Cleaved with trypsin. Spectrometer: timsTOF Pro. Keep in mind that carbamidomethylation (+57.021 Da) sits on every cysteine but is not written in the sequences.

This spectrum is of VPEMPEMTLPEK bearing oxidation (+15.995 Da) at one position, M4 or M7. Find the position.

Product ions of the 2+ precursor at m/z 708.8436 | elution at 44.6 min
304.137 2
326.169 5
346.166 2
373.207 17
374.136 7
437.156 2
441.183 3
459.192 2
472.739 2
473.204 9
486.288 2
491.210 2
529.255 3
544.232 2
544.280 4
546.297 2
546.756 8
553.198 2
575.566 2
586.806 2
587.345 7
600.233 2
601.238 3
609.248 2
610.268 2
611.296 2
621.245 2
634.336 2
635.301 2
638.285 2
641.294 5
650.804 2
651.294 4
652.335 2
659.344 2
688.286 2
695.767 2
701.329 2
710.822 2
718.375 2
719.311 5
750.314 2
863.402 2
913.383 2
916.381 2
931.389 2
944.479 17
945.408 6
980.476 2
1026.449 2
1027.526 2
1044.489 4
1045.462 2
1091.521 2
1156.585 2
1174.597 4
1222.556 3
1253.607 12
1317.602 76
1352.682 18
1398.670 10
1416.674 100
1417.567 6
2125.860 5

The modified site is M4, giving VPEM[+15.9949]PEMTLPEK. For y(8)^2 at 472.739, b(4) at 473.204 and y(8) at 944.479, M4 gives a match and placement on M7 gives none.

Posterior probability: 99%
Annotation: 326.169 [b(3)] | 373.207 [y(3)] | 374.136 [internal PEM[+15.9949]] | 459.192 [internal PEMT] | 472.739 [y(8)^2] | 473.204 [b(4)] | 486.288 [y(4)] | 587.345 [y(5)] | 600.233 [internal PEM[+15.9949]PE] | 635.301 [b(6)-CH4SO] | 650.804 [y(11)-NH3^2] | 718.375 [y(6)] | 913.383 [b(8)-H2O] | 931.389 [b(8)] | 944.479 [y(8)] | 980.476 [b(9)-CH4SO] | 1026.449 [b(9)-H2O] | 1044.489 [b(9)] | 1091.521 [y(9)] | 1253.607 [y(11)-CH4SO] | 1317.602 [y(11)] | 1416.674 [parent]